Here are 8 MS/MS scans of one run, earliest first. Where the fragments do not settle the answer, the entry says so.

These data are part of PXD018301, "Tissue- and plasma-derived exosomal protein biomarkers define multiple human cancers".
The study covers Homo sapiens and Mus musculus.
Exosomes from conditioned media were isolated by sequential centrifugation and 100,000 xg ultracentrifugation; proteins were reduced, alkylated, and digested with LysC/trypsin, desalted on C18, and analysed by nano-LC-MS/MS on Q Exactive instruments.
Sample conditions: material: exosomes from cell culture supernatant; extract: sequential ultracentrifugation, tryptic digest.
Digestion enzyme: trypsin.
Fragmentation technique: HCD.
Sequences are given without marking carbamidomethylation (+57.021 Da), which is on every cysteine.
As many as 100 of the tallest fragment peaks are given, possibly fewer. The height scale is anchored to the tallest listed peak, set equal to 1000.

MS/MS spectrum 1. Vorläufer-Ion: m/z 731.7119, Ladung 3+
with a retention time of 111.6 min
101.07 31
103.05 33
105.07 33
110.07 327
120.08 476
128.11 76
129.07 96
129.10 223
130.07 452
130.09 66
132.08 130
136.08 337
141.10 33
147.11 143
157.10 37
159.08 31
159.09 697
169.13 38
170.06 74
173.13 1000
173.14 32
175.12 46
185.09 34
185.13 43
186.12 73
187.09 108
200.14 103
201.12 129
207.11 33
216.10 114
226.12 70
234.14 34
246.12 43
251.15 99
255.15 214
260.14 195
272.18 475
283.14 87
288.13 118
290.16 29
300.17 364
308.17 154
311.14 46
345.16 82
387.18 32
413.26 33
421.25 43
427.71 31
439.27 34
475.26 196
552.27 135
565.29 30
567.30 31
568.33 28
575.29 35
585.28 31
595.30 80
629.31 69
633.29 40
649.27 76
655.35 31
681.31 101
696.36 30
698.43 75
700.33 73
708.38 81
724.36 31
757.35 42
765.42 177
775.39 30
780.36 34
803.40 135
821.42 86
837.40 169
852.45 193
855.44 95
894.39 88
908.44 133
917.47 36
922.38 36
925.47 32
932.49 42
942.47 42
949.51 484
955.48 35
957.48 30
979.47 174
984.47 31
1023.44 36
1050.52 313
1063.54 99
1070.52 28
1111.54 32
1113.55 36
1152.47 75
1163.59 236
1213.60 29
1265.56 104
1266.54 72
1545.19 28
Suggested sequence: TWGLHLFSWNPSYARLDK isolated at M+2
Confidence in the match: 99%
Calculated monoisotopic mass: 2190.1011 Da | Share of listed intensity explained: 38% | From protein: Lactadherin (MFGE8, Q08431) | Taxon: Homo sapiens | Precursor neutral mass: 2192.114 Da (M+2 peak)
Ion assignments:
imm. W 159.09
y(8) 949.51
imm. F 120.08
imm. Y 136.08
imm. H 110.07
y(1)-H2O 129.10
y(8)++ 475.26
a(2) 260.14
y(7) 852.45
y(6) 765.42
int. GLH 308.17
y(1) 147.11
b(2) 288.13
y(9) 1063.54
b(7) 855.44
b(3) 345.16
b(6) 708.38
b(5) 595.30
y(1)-NH3 130.09
int. GLHL 421.25
y(8)-NH3 932.49
b(8) 942.47
int. PSYAR 575.29
a(5) 567.30

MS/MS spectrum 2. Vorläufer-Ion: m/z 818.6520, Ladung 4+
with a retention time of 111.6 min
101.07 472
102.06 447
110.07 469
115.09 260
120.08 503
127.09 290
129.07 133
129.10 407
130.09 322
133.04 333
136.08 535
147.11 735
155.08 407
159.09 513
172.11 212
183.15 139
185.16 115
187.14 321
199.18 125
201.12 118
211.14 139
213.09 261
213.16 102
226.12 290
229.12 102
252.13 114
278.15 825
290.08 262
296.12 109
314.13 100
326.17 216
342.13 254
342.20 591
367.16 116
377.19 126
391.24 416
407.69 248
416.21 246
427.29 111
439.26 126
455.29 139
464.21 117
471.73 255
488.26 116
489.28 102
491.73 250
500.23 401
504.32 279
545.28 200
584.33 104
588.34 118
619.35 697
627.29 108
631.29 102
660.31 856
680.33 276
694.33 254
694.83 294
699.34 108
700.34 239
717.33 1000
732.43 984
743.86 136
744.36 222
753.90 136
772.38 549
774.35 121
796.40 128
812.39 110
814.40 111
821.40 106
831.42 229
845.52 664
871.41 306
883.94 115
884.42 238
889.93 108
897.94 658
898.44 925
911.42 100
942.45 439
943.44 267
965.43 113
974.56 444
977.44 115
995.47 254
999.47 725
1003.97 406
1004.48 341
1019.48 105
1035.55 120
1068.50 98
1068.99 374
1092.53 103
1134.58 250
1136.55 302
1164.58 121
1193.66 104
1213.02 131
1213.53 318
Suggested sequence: GYRGPEGPQGPPGHVGPPGPDECEILDIIMK isolated at M+2
Confidence in the match: 99%
Calculated monoisotopic mass: 3268.5645 Da | Share of listed intensity explained: 73% | From protein: Collagen alpha-1(VI) chain (Col6a1, Q04857) | Taxon: Mus musculus | Precursor neutral mass: 3270.579 Da (M+2 peak)
Ion assignments:
b(7) 717.33
y(6) 732.43
b(19)++ iso1 898.44
b(6) 660.31
y(2) 278.15
y(1) 147.11
b(10) 999.47
y(5) 619.35
y(7) 845.52
b(19)++ 897.94
int. ILD 342.20
b(16)++ 772.38
imm. Y 136.08
imm. Q 101.07
imm. H 110.07
imm. E 102.06
y(8) 974.56
b(9) 942.45
y(3) 391.24
y(1)-H2O 129.10
int. GP 155.08
b(21)++ 1003.97
b(10)++ 500.23
imm. C(cam) 133.04
y(1)-NH3 130.09
b(24)++ iso1 1213.53
b(14)++ iso1 694.83
int. GP-CO 127.09
int. PQ 226.12
y(4) 504.32
int. EC 290.08
int. PD 213.09
b(9)++ 471.73
b(21)-NH3++ 995.47
int. PDE 342.13
b(14)++ 694.33
y(9) 1134.58
b(10)-NH3++ 491.73
b(8)++ 407.69
b(4)-H2O 416.21
b(26)+++ 884.42
b(15)++ iso1 744.36
int. PPGHVG 545.28
int. ILDI 455.29
b(15)++ 743.86
b(24)++ 1213.02
b(3) 377.19
y(22)++ 1164.58
int. LD-CO 201.12
int. PPGPD 464.21
int. PGPD 367.16
int. GPP 252.13
b(8) 814.40
b(17)-NH3++ 812.39
int. LD 229.12
b(22)++ 1068.50

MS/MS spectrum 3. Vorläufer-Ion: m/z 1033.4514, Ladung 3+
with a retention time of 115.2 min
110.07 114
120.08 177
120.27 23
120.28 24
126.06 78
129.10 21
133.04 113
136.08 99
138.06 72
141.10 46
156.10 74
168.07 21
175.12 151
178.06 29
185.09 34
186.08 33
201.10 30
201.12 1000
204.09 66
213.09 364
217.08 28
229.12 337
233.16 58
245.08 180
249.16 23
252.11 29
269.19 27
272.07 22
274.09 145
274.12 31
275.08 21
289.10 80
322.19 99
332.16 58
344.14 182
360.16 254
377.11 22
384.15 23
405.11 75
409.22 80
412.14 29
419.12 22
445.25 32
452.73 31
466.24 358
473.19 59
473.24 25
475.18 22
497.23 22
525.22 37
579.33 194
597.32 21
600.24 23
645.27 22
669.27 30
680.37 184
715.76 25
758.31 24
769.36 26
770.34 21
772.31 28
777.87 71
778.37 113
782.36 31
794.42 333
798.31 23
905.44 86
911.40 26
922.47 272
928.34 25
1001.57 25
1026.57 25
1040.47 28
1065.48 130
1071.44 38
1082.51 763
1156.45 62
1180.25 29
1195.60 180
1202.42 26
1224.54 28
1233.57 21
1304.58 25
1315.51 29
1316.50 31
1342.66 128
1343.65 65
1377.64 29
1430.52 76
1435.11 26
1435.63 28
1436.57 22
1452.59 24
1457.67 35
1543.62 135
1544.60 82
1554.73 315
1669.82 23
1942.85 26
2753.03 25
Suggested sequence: DIDECESGIHNCLPDFICQNTLGSFR isolated at M+1
Confidence in the match: 70%
Competing matches: something else (30%)
Precursor neutral mass: 3097.332 Da (M+1 peak)
Ion assignments:
a(2) 201.12
y(9) 1082.51
int. PD 213.09
y(4) 466.24
b(2) 229.12
y(7) 794.42
y(13) 1554.73
y(8) 922.47
int. PDF 360.16
y(5) 579.33
y(6) 680.37
b(3) 344.14
y(10) 1195.60
int. DE 245.08
imm. F 120.08
y(1) 175.12
b(13) 1543.62
y(9)-NH3 1065.48
y(11) 1342.66
imm. H 110.07
y(13)++ iso1 778.37
imm. C(cam) 133.04
y(2) 322.19
y(8)-NH3 905.44
int. CQ 289.10
y(3) 409.22
b(12) 1430.52
int. DEC 405.11
y(13)++ 777.87
b(10) 1156.45
b(4) 473.19
int. IHNC 525.22
y(12) 1457.67
int. PD-CO 185.09
int. CL 274.12
y(8)-H2O++ 452.73
int. HN 252.11
int. HNC 412.14
b(13)++ 772.31
y(21)-NH3++ 1224.54
int. ES 217.08
y(24)++ 1435.11
y(13)-NH3++ 769.36
b(12)++ 715.76
y(22)-NH3++ 1304.58
int. CES 377.11
int. NC 275.08

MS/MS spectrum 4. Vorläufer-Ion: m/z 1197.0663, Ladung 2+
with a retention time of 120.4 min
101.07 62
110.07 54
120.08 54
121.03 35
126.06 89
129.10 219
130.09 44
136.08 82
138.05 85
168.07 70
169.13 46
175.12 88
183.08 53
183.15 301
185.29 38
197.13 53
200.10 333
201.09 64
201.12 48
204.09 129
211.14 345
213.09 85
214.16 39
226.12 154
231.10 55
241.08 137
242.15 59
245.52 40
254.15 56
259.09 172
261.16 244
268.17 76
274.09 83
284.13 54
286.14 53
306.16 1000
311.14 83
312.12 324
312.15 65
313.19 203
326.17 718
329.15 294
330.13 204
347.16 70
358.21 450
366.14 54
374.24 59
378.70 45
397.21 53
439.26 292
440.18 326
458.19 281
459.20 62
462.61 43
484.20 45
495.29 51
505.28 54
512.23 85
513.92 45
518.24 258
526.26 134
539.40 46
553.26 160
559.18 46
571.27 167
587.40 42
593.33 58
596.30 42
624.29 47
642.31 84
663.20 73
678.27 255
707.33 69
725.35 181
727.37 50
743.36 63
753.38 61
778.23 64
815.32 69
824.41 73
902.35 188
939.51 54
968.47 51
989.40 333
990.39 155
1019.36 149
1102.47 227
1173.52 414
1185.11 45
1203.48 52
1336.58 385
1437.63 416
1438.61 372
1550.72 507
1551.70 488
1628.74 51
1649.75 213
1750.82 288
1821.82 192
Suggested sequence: EEAQLATVLAYALSSH[+15.9949]CPEMR isolated at M+1
Confidence in the match: 40%
Competing matches: EEAQLATVLAYALSSHCPEM[+15.9949]R isolated at M+1 (35%); EEAQLATVLAYALSSHCP[+15.9949]EMR isolated at M+1 (20%)
Too few site-determining ions to place the modification firmly.
From protein: Beta-1,4-glucuronyltransferase 1 (B4gat1, Q8BWP8) | Taxon: Mus musculus | Precursor neutral mass: 2392.118 Da (M+1 peak)
Ion assignments under the best match:
y(2) 306.16
y(13) 1550.72
y(12) 1437.63
b(4)-H2O 440.18
b(3)-H2O 312.12
int. EAQ 329.15
y(15) 1750.82
b(4) 458.19
y(14) 1649.75
b(3) 330.13
int. AQL 313.19
b(7)-H2O 725.35
b(2) 259.09
b(5) 571.27
b(5)-H2O 553.26
b(2)-H2O 241.08
y(1) 175.12
b(6) 642.31
int. EAQ-H2O 311.14
imm. Y 136.08
b(8)-H2O 824.41
b(7) 743.36
imm. Q 101.07
a(2) 231.10
imm. H 110.07
b(6)-H2O 624.29

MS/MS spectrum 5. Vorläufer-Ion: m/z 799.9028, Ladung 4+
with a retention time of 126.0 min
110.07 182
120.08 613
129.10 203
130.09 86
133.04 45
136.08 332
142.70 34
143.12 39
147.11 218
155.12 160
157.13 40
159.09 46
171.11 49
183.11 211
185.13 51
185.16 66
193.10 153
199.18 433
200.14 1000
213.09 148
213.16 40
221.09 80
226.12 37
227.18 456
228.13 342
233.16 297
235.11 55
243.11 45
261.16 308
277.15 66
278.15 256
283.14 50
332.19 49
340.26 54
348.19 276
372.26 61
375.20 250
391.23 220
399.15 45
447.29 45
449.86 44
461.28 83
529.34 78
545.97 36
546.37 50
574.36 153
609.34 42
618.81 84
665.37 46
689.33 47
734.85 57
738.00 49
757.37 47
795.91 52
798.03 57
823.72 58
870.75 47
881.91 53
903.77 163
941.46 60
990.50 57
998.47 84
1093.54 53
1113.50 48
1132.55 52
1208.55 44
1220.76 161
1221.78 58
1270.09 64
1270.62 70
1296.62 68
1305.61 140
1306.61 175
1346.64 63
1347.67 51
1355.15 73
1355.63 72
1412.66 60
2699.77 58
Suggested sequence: NIFLVAATLRPETMFGQ[+0.9840]TNCWVRPDMK
Confidence in the match: 60%
Competing matches: NIFLVAATLRPETMFGQTN[+0.9840]CWVRPDMK (10%); something else (30%)
Too few site-determining ions to place the modification firmly.
Precursor neutral mass: 3195.582 Da
Ion assignments under the best match:
a(2) 200.14
imm. F 120.08
b(2) 228.13
y(2) 278.15
b(3) 375.20
y(1) 147.11
y(1)-H2O 129.10
y(10) 1306.61
y(23)+++ 903.77
y(22)++ 1305.61
y(1)-NH3 130.09
y(23)++ 1355.15
y(22)-H2O++ 1296.62
y(21)++ 1270.09
y(23)-NH3++ 1346.64
y(24)+++ 941.46
y(25)+++ 990.50
y(22)+++ 870.75
imm. W 159.09
imm. C(cam) 133.04

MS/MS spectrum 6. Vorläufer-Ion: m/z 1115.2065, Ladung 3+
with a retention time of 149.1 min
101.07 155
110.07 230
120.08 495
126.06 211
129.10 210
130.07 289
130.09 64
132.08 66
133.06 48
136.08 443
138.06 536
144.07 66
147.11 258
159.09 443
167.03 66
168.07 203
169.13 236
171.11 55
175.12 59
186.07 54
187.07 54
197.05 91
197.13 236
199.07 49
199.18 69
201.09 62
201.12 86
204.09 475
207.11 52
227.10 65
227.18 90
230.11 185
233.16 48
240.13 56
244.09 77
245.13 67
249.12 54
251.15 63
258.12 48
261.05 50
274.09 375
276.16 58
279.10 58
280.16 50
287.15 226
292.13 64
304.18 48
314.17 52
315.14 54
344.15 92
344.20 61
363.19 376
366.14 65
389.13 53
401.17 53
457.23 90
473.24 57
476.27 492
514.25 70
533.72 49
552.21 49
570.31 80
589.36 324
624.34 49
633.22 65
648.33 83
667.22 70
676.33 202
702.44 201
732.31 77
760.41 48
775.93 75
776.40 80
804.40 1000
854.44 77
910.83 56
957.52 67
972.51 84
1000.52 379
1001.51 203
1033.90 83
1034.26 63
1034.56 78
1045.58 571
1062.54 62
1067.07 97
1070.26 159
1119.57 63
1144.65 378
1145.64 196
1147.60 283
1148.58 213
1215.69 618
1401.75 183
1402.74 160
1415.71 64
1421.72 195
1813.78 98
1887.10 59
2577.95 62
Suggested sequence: FRWWQPVFSGEDYDQWAVDDIIILSEK isolated at M+1
Confidence in the match: 95%
Calculated monoisotopic mass: 3341.6033 Da | Share of listed intensity explained: 59% | Precursor neutral mass: 3342.598 Da (M+1 peak)
Ion assignments:
b(5) 804.40
y(11) 1215.69
y(9) 1045.58
imm. F 120.08
y(4) 476.27
imm. Y 136.08
imm. W 159.09
b(7) 1000.52
y(10) 1144.65
y(3) 363.19
y(5) 589.36
y(2)-NH3++ 130.07
b(8) 1147.60
y(1) 147.11
int. PV 197.13
int. PV-CO 169.13
b(2)-NH3 287.15
y(1)-H2O 129.10
b(4) 676.33
y(6) 702.44
y(12) 1401.75
imm. Q 101.07
b(14) 1813.78
int. DDI 344.15
int. DDII 457.23
int. II 227.18
int. LS 201.12
a(5) 776.40
int. DQ 244.09
int. II-CO 199.18
y(1)-NH3 130.09
int. FSG 292.13
int. PVF 344.20
y(2) 276.16
int. DY 279.10
b(3)-NH3 473.24
int. AV 171.11
int. GE 187.07
int. AVDD 401.17
b(2) 304.18

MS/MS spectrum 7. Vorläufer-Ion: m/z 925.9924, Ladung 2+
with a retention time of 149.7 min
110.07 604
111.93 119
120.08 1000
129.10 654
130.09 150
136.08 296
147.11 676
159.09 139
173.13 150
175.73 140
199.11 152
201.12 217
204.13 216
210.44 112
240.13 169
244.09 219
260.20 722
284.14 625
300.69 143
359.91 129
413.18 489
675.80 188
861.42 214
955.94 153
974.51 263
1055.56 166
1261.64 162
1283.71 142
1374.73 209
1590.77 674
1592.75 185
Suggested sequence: RSLLEMMLESALTDIK isolated at M+1
Confidence in the match: 90%
Calculated monoisotopic mass: 1848.9689 Da | Share of listed intensity explained: 39% | Precursor neutral mass: 1849.970 Da (M+1 peak)
Ion assignments:
y(2) 260.20
y(1) 147.11
b(14) 1590.77
y(1)-H2O 129.10
b(8) 974.51
b(7) 861.42
b(12) 1374.73
b(11) 1261.64
y(1)-NH3 130.09

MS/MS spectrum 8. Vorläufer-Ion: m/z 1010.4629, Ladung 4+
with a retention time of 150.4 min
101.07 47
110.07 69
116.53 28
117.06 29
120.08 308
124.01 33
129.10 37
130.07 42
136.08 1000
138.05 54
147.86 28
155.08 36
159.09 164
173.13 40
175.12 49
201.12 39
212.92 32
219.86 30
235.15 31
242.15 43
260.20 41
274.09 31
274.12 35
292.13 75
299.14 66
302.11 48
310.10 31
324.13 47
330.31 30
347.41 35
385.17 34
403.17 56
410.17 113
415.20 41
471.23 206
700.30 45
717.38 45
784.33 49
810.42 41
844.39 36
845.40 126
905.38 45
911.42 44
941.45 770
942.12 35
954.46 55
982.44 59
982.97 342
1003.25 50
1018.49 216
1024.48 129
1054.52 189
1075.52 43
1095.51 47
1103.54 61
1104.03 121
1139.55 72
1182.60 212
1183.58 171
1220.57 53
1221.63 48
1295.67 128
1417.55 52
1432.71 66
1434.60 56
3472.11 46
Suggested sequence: LDVDTCWQCLEYYAGLAASMAGEHIQLPGGSFGYTR isolated at M+2
Confidence in the match: 55%
Competing matches: something else (45%)
Precursor neutral mass: 4037.822 Da (M+2 peak)
Ion assignments:
imm. Y 136.08
y(9) 941.45
imm. F 120.08
y(11) 1182.60
y(9)++ 471.23
y(10) 1054.52
imm. W 159.09
y(12) 1295.67
imm. H 110.07
y(13) 1432.71
int. CLE 403.17
y(18)++ 954.46
y(1) 175.12
imm. Q 101.07
int. GEH 324.13
int. IQ 242.15
a(2) 201.12
y(8) 844.39
int. PG 155.08
int. CL 274.12